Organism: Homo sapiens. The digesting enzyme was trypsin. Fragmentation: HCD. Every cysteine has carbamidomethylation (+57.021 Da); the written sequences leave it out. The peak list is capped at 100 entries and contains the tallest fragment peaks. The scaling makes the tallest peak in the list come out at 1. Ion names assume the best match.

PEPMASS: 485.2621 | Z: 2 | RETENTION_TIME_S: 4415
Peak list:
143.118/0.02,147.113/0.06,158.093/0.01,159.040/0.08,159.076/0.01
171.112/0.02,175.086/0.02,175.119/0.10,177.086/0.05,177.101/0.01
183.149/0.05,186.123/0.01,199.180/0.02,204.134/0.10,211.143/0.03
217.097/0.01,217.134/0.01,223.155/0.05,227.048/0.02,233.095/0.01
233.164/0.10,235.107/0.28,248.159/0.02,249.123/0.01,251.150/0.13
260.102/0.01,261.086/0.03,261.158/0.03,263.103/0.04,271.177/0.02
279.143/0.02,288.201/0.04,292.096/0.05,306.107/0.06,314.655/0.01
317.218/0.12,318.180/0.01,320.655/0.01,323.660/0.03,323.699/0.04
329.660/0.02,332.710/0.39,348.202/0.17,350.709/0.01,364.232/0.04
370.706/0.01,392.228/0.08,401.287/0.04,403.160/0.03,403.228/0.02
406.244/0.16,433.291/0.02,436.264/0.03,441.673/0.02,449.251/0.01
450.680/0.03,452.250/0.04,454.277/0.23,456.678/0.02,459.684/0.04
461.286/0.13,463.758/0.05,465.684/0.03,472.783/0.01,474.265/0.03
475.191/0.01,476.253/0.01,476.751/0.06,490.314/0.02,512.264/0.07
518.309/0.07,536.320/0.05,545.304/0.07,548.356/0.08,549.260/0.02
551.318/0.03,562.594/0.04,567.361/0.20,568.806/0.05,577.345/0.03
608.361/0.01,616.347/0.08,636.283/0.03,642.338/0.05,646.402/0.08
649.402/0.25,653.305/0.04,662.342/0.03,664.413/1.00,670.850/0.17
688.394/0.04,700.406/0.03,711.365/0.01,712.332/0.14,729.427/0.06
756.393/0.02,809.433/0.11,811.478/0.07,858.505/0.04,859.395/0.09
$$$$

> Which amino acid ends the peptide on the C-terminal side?
Residue: lysine (K).

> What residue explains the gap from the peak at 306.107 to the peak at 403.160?
They sit 97.053 apart, and that matches proline (P) (residue mass 97.053).

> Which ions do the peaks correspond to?
y(1) = 147.113, b(1) = 159.040, y(2)-H2O = 186.123, y(2) = 204.134, b(2) = 306.107, y(3) = 317.218, y(6) 2+ = 332.710, internal-PLH = 348.202, internal-LHL = 364.232, b(3) = 403.160, y(7) 2+ = 406.244, y(4)-H2O = 436.264, y(4) = 454.277, internal-PLHL = 461.286, precursor-H2O 2+ = 476.253, precursor-NH3 2+ = 476.751, internal-PLHLG = 518.309, y(5) = 567.361, b(5) = 653.305, y(6) = 664.413, y(7) = 811.478

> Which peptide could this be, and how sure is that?
[+43.0058]-DFPLHLGK (secure, 99%)

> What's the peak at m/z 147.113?
It is y(1) at m/z 147.113: the last residue (K), charge 1+.

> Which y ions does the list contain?
y1, y2, y3, y4, y5, y6 and y7.

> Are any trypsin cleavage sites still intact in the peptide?
Missed sites: 0.